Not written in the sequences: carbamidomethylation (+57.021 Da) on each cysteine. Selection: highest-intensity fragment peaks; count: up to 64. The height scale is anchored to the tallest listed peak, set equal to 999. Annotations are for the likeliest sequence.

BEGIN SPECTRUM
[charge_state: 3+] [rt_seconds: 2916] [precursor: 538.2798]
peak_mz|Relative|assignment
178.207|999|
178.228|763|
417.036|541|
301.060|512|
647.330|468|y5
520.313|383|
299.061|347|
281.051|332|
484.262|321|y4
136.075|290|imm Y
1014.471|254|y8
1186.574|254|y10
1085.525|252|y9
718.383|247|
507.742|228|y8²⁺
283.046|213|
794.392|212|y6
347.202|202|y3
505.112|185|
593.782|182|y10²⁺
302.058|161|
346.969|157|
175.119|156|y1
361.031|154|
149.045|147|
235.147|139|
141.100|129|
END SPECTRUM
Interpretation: K[+114.0429]AITAGYFYHTAR
How sure: almost certain, 99%
Modifications: a diglycine remnant of ubiquitin on K1
Molecular formula: C74H109N21O20
Cleavages seen: 8 of 12
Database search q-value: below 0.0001
Observed mass: 1611.818 Da
Order not fixed by the main ion series: K1-I3, G6-Y7, T11-A12

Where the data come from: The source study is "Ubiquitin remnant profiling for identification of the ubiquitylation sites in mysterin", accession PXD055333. The sample analysed here came from Homo sapiens. Sample details: strain: HEK293T; material: cells; genotype: mysterin RING finger mutant (H4014N) overexpression; extract: K-ε-GG ubiquitin remnant peptide enrichment. Cleavage enzyme: trypsin. Fragmentation: HCD; instrument: Orbitrap Fusion Lumos.